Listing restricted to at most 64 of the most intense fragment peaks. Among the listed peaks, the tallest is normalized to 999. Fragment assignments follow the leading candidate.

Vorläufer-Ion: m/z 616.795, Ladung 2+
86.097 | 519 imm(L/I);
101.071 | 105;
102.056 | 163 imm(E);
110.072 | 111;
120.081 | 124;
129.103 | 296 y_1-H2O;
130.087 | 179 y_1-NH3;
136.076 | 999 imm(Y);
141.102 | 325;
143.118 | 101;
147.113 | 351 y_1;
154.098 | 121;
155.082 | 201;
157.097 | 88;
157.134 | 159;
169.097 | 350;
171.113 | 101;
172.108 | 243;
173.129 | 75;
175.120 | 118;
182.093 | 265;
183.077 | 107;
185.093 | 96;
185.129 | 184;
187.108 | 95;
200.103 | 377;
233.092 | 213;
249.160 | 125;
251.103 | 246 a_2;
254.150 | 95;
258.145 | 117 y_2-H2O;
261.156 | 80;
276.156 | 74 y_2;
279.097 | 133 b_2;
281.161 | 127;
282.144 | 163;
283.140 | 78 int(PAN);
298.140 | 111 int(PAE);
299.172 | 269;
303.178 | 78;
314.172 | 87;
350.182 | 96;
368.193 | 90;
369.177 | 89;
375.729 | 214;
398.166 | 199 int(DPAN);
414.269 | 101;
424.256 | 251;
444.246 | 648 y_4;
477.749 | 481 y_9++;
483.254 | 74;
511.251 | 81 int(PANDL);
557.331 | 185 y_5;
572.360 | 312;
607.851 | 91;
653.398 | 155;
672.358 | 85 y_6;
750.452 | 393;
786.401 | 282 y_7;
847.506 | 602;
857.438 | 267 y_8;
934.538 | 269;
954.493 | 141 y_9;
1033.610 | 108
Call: YDPANDLPAEK
Confidence: 0.99
Competing matches: none close
Backbone bonds with an ion: 8 of 10
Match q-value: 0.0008
Neutral mass: 1231.575 Da
Looks chimeric with: QAVSPPPAAGPIK/2 at m/z 616.85, with b_2 (200.10) | b_3 (299.17) | y_4 (414.27) | b_5 (483.25) | y_7 (653.40) | y_8 (750.45) | y_9 (847.51) | y_10 (934.54) | y_11 (1033.61)

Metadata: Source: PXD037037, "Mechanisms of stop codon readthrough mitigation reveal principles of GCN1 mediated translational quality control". The study covers Caenorhabditis elegans and Homo sapiens. enzyme=trypsin. Measured on Q Exactive HF (HCD).